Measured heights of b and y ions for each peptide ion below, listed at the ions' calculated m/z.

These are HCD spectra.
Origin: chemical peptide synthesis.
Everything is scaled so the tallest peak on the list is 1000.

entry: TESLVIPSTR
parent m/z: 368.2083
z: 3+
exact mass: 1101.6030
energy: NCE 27
175.119, 175 [y1]
230.629, 102 [y4++]
231.098, 147 [b2]
318.130, 200 [b3]
363.199, 102 [y3]
431.214, 236 [b4]
460.251, 1000 [y4]
530.282, 124 [b5]

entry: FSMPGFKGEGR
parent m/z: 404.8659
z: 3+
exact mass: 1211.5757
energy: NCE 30
175.119, 128 [y1]
181.095, 10 [y3++]
232.140, 101 [y2]
235.108, 88 [b2]
273.653, 25 [y5++]
347.188, 59 [y6++]
361.183, 14 [y3]
375.698, 119 [y7++]
418.204, 238 [y4]
424.225, 1000 [y8++]
489.745, 100 [y9++]
533.261, 70 [y10++]
546.299, 156 [y5]
693.368, 74 [y6]
750.389, 207 [y7]
847.442, 282 [y8]

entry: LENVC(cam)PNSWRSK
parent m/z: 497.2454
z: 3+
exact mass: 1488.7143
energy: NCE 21
147.113, 16 [y1]
234.145, 7 [y2]
243.134, 237 [b2]
288.666, 8 [y4++]
357.177, 22 [b3]
437.730, 35 [y7++]
456.245, 18 [b4]
517.745, 108 [y8++]
567.280, 110 [y9++]
616.276, 29 [b5]
624.301, 1000 [y10++]
663.357, 17 [y5]
688.822, 349 [y11++]
874.453, 38 [y7]
1034.484, 9 [y8]

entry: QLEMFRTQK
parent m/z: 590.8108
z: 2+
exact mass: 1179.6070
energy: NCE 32
147.113, 230 [y1]
242.150, 213 [b2]
275.171, 32 [y2]
340.198, 15 [y5++]
371.193, 108 [b3]
376.219, 137 [y3]
405.718, 117 [y6++]
470.239, 127 [y7++]
502.233, 18 [b4]
517.758, 278 [b8++]
526.781, 112 [y8++]
532.320, 191 [y4]
679.389, 385 [y5]
805.403, 18 [b6]
810.429, 483 [y6]
906.450, 55 [b7]
939.472, 1000 [y7]
1034.509, 66 [b8]
1052.556, 150 [y8]

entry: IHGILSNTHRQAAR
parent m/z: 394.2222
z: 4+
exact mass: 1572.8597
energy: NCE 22
175.119, 20 [y1]
246.156, 9 [y2]
246.809, 29 [y6+++]
251.150, 560 [b2]
267.674, 12 [b5++]
280.491, 90 [y7+++]
301.180, 137 [y5++]
308.172, 125 [b3]
311.190, 33 [b6++]
317.193, 20 [y3]
318.506, 57 [y8+++]
347.516, 136 [y9+++]
368.211, 10 [b7++]
369.710, 419 [y6++]
377.212, 30 [b10+++]
385.211, 250 [y10+++]
418.735, 23 [b8++]
419.899, 23 [b11+++]
420.233, 415 [y7++]
421.256, 282 [b4]
422.906, 55 [y11+++]
441.913, 925 [y12+++]
443.578, 7 [b12+++]
445.252, 35 [y4]
467.257, 33 [b13+++]
477.255, 589 [y8++]
487.264, 10 [b9++]
487.599, 806 [y13+++]
520.771, 943 [y9++]
534.340, 153 [b5]
577.313, 1000 [y10++]
621.372, 34 [b6]
633.855, 24 [y11++]
662.366, 52 [y12++]
735.415, 48 [b7]
836.462, 10 [b8]

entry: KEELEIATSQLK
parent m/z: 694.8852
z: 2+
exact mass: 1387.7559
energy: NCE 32
147.113, 452 [y1]
258.145, 296 [b2]
260.197, 444 [y2]
371.703, 7 [b6++]
387.187, 294 [b3]
388.255, 147 [y3]
407.221, 52 [b7++]
457.745, 76 [b8++]
475.287, 398 [y4]
500.271, 250 [b4]
565.290, 20 [b10++]
576.335, 520 [y5]
621.832, 28 [b11++]
629.314, 331 [b5]
647.372, 1000 [y6]
742.398, 368 [b6]
760.456, 772 [y7]
813.435, 250 [b7]
889.499, 732 [y8]
914.483, 138 [b8]
1001.515, 107 [b9]
1002.583, 477 [y9]
1129.573, 231 [b10]
1131.626, 733 [y10]
1242.658, 182 [b11]
1260.668, 571 [y11]

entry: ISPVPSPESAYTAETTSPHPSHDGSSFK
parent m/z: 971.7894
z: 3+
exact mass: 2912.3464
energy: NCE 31
147.113, 108 [y1]
201.123, 102 [b2]
298.176, 136 [b3]
381.213, 124 [y3]
397.245, 136 [b4]
525.267, 294 [y5]
640.294, 134 [y6]
807.363, 129 [y15++]
842.882, 145 [y16++]
893.406, 234 [y17++]
961.437, 1000 [y9]
974.937, 239 [y18++]
1053.972, 382 [y20++]
1098.496, 96 [y10]
1118.493, 97 [y21++]
1167.019, 520 [y22++]
1195.549, 373 [y11]
1210.536, 199 [y23++]
1259.062, 902 [y24++]
1282.581, 126 [y12]
1383.629, 173 [y13]
1484.676, 176 [y14]
1684.756, 196 [y16]
1785.804, 124 [y17]

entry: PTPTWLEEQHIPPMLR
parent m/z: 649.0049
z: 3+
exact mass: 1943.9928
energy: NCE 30
175.119, 77 [y1]
199.108, 308 [b2]
288.203, 11 [y2]
307.178, 80 [y5++]
432.250, 8 [y7++]
516.296, 52 [y4]
560.800, 11 [y9++]
610.291, 71 [b10++]
613.349, 1000 [y5]
625.322, 42 [y10++]
681.864, 73 [y11++]
726.433, 104 [y6]
774.903, 157 [y12++]
825.414, 89 [b7]
825.427, 89 [y13++]
863.492, 72 [y7]
873.953, 412 [y14++]
924.477, 54 [y15++]
991.551, 26 [y8]
1082.515, 11 [b9]
1120.593, 36 [y9]
1249.636, 27 [y10]
1362.720, 11 [y11]

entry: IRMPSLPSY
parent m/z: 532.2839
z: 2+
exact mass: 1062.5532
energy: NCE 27
182.081, 399 [y1]
269.113, 65 [y2]
270.192, 19 [b2]
349.705, 15 [b6++]
366.166, 560 [y3]
401.233, 42 [b3]
441.747, 111 [b8++]
479.250, 12 [y4]
585.318, 66 [b5]
663.335, 45 [y6]
698.402, 1000 [b6]
882.487, 186 [b8]